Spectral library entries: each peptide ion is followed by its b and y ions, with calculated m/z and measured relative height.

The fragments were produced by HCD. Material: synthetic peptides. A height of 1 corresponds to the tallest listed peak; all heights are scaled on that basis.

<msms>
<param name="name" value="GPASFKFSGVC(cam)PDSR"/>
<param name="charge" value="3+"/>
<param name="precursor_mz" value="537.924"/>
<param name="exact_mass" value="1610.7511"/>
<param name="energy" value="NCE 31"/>
<mz>155.081 175.119 226.119 237.619 262.151 313.151 317.634 377.178 440.222 460.219 474.231 489.756 576.777 588.314 634.261 650.311 693.827 729.346 733.330 735.382 790.351 822.414 877.383 879.436 978.504 1024.452 1138.535 1152.547</mz>
<intensity>0.360 0.110 0.140 0.170 0.860 0.050 0.220 0.100 0.020 0.040 1.000 0.020 0.130 0.040 0.610 0.140 0.200 0.320 0.120 0.050 0.160 0.040 0.230 0.230 0.240 0.250 0.020 0.020</intensity>
<annotation>"b2+" "y1+" "b3+" "y4++" "y2+" "b4+" "y5++" "y3+" "b9++" "b5+" "y4+" "b10++" "y10++" "b6+" "y5+" "y11++" "y12++" "y13++" "y6+" "b7+" "y7+" "b8+" "y8+" "b9+" "b10+" "y9+" "b11+" "y10+"</annotation>
</msms>

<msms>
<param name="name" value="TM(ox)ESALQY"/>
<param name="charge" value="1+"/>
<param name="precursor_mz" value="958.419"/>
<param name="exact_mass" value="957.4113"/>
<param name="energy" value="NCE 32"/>
<mz>249.090 310.140 378.133 423.224 465.165 536.202 649.286 777.345</mz>
<intensity>1.000 0.210 0.860 0.040 0.450 0.530 0.290 0.050</intensity>
<annotation>"b2+" "y2+" "b3+" "y3+" "b4+" "b5+" "b6+" "b7+"</annotation>
</msms>

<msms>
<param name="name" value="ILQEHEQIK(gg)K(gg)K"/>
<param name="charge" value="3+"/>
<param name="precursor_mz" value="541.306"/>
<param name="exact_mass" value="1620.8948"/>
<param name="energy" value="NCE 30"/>
<mz>147.113 227.175 355.234 389.251 569.820 631.389 634.341 698.371 738.402 744.473 750.378 754.913 872.531 878.437 1001.574 1138.633</mz>
<intensity>0.020 0.130 0.010 0.060 0.140 0.110 0.140 0.580 0.010 0.050 0.010 1.000 0.040 0.040 0.040 0.020</intensity>
<annotation>"y1+" "b2+" "b3+" "y2+" "y7++" "y3+" "y8++" "y9++" "b10++" "y4+" "b6+" "y10++" "y5+" "b7+" "y6+" "y7+"</annotation>
</msms>

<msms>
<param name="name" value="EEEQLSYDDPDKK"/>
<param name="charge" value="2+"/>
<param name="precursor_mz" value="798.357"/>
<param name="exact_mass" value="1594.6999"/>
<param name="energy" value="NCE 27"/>
<mz>147.113 259.092 275.208 388.135 390.235 487.287 516.194 602.314 604.793 629.278 669.315 716.310 717.341 733.836 879.373 880.405 967.437 994.400 1080.521 1109.427 1208.579 1321.507 1337.622</mz>
<intensity>0.100 0.160 0.300 0.080 0.020 0.750 0.180 0.180 0.050 0.200 0.240 0.070 0.180 0.070 0.020 0.320 1.000 0.040 0.430 0.090 0.090 0.050 0.090</intensity>
<annotation>"y1+" "b2+" "y2+" "b3+" "y3+" "y4+" "b4+" "y5+" "y10++" "b5+" "y11++" "b6+" "y6+" "y12++" "b7+" "y7+" "y8+" "b8+" "y9+" "b9+" "y10+" "b11+" "y11+"</annotation>
</msms>

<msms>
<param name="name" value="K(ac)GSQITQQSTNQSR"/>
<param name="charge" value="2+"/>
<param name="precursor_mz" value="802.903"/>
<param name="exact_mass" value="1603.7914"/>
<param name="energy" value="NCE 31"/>
<mz>175.119 228.134 262.151 315.166 390.210 443.225 504.252 556.309 605.300 657.357 692.332 785.415 820.391 913.474 948.449 1049.497 1162.581 1290.640 1377.672 1434.693</mz>
<intensity>0.070 0.240 0.090 0.180 0.070 0.260 0.120 0.160 0.130 0.040 0.380 0.070 0.360 0.030 0.350 1.000 0.320 0.100 0.090 0.070</intensity>
<annotation>"y1+" "b2+" "y2+" "b3+" "y3+" "b4+" "y4+" "b5+" "y5+" "b6+" "y6+" "b7+" "y7+" "b8+" "y8+" "y9+" "y10+" "y11+" "y12+" "y13+"</annotation>
</msms>

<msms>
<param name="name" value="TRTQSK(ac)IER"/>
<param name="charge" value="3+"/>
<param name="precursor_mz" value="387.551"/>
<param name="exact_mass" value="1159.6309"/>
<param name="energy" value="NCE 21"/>
<mz>175.119 209.126 244.135 258.156 287.651 294.179 304.162 337.695 359.204 372.704 417.246 429.246 452.248 487.262 530.299 574.294 587.351 674.383 744.400</mz>
<intensity>0.120 0.090 0.040 0.060 0.030 0.090 0.410 0.110 0.040 0.090 1.000 0.020 0.030 0.210 0.050 0.190 0.180 0.170 0.120</intensity>
<annotation>"y1+" "y3++" "b4++" "b2+" "b5++" "y4++" "y2+" "y5++" "b3+" "b6++" "y3+" "b7++" "y7++" "b4+" "y8++" "b5+" "y4+" "y5+" "b6+"</annotation>
</msms>

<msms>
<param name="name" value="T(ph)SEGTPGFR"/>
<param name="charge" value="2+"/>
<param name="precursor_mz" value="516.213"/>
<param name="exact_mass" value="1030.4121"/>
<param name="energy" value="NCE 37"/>
<mz>175.119 238.634 379.209 476.262 577.309 634.331 763.373 850.405</mz>
<intensity>0.170 0.080 0.060 0.660 0.080 1.000 0.160 0.270</intensity>
<annotation>"y1+" "y4++" "y3+" "y4+" "y5+" "y6+" "y7+" "y8+"</annotation>
</msms>

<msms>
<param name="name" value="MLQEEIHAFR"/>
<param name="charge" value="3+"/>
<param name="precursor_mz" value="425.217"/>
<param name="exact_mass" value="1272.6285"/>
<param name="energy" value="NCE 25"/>
<mz>175.119 245.132 265.645 322.187 386.709 393.224 451.230 515.259 530.283 571.801 643.367 772.410 901.453</mz>
<intensity>0.100 0.280 0.160 0.240 0.060 0.340 0.280 0.720 0.440 1.000 0.140 0.220 0.320</intensity>
<annotation>"y1+" "b2+" "y4++" "y2+" "y6++" "y3+" "y7++" "y8++" "y4+" "y9++" "y5+" "y6+" "y7+"</annotation>
</msms>

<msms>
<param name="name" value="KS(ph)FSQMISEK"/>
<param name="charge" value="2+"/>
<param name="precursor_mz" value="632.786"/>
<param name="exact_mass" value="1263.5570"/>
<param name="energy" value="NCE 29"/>
<mz>147.113 276.155 296.101 363.187 476.271 607.312 658.260 735.371 789.300 822.403 902.384 969.471 989.416 1118.459 1136.469</mz>
<intensity>0.478 0.239 0.174 1.000 0.304 0.283 0.065 0.130 0.109 0.413 0.087 0.718 0.022 0.065 0.261</intensity>
<annotation>"y1+" "y2+" "b2+" "y3+" "y4+" "y5+" "b5+" "y6+" "b6+" "y7+" "b7+" "y8+" "b8+" "b9+" "y9+"</annotation>
</msms>

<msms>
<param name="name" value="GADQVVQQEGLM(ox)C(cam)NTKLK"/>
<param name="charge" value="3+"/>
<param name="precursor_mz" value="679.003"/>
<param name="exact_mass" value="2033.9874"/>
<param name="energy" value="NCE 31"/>
<mz>129.066 147.113 244.093 260.197 372.151 382.210 388.292 455.728 471.220 512.270 540.781 605.302 669.331 733.361 763.413 782.895 832.429 896.458 910.448 953.972 955.448 1023.533 1209.597 1337.655 1465.714</mz>
<intensity>0.290 0.170 0.890 0.140 0.180 0.050 0.070 0.050 0.160 0.040 0.100 0.090 0.270 0.420 0.200 1.000 0.590 0.090 0.200 0.150 0.120 0.050 0.210 0.180 0.040</intensity>
<annotation>"b2+" "y1+" "b3+" "y2+" "b4+" "y6++" "y3+" "y7++" "b5+" "y8++" "y9++" "y10++" "y11++" "y12++" "y6+" "y13++" "y14++" "y15++" "y7+" "y16++" "b9+" "y8+" "y10+" "y11+" "y12+"</annotation>
</msms>

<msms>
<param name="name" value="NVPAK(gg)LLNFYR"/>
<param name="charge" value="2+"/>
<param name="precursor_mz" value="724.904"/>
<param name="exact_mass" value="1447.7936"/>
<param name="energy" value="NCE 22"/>
<mz>175.119 214.119 485.251 599.294 618.348 667.883 712.378 825.462 850.515 1235.690</mz>
<intensity>0.010 0.060 0.010 0.030 1.000 0.030 0.020 0.020 0.010 0.160</intensity>
<annotation>"y1+" "b2+" "y3+" "y4+" "y9++" "y10++" "y5+" "y6+" "b7+" "y9+"</annotation>
</msms>